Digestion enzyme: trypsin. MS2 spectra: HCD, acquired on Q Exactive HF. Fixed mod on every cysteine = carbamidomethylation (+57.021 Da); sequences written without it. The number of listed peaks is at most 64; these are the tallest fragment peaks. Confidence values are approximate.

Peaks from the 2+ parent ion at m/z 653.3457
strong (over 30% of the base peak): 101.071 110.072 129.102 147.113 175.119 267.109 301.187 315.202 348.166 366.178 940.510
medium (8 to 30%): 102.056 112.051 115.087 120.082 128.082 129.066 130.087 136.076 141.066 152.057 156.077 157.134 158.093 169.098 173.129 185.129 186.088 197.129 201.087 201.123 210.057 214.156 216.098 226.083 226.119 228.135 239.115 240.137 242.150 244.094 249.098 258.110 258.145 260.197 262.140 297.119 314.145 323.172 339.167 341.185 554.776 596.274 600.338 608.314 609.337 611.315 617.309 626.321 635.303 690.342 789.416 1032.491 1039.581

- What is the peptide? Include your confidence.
  HEVPATAPSTPAK
Estimated confidence: 0.99

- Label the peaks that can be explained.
    267.11 b2
  110.07 H immonium
  348.17 b3-18
  147.11 y1
  940.51 y10
  129.10 y1-18
  366.18 b3
  315.20 y3
  600.34 y6
  239.12 a2
  130.09 y1-17
  1039.58 y11
  201.12 y2-17
  197.13 internal VP
  102.06 E immonium
  617.31 b6-18
  249.10 b2-18
  169.10 internal PA

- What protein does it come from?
  Protein lin-36 (lin-36, P34427, Caenorhabditis elegans), residues 517 to 529.